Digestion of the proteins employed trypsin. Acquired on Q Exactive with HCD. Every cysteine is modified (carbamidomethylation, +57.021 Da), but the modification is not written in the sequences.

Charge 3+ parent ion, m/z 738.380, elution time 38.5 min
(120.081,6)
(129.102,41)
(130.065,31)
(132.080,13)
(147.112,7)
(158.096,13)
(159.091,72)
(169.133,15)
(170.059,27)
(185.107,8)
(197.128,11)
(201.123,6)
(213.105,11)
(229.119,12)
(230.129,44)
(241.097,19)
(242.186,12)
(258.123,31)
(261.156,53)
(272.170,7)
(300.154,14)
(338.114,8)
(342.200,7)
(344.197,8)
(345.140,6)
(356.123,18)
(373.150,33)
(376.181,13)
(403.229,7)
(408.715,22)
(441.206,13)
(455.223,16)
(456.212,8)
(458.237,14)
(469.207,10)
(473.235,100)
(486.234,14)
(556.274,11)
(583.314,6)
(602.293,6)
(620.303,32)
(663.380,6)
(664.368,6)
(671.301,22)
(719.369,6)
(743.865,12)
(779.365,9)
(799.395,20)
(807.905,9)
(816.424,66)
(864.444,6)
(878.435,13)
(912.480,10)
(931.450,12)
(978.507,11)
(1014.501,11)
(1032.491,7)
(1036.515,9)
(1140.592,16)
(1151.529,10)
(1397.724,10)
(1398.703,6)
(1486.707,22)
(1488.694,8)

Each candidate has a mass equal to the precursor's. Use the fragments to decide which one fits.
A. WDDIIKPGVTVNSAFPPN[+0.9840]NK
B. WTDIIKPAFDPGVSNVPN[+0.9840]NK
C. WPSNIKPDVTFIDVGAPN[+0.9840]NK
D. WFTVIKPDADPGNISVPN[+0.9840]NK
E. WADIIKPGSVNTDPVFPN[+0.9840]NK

E, peptide WADIIKPGSVNTDPVFPN[+0.9840]NK.

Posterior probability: 0.90
Competing matches: WADIIKPGSVNTDPVFPNN[+0.9840]K, probability 0.05
Assigned peaks (first sequence): 120.081: F immonium | 129.102: y1-H2O | 147.112: y1 | 159.091: W immonium | 169.133: internal-PV-CO | 197.128: internal-PV | 201.123: internal-DI-CO | 229.119: internal-DI | 230.129: a2 | 242.186: internal-IK | 258.123: b2 | 261.156: y2 | 300.154: internal-ADI | 342.200: internal-DII | 344.197: internal-PVF | 373.150: b3 | 376.181: y3 | 408.715: y7(2+) | 455.223: y4-H2O | 456.212: y4-NH3 | 458.237: a4 | 473.235: y4 | 486.234: b4 | 556.274: internal-PVFPN[+0.9840] | 620.303: y5 | 719.369: y6 | 743.865: y14(2+) | 799.395: y7-NH3 | 807.905: y15(2+) | 816.424: y7 | 864.444: y16(2+) | 912.480: y17-NH3(2+) | 931.450: y8 | 978.507: y18(2+) | 1032.491: y9 | 1486.707: y14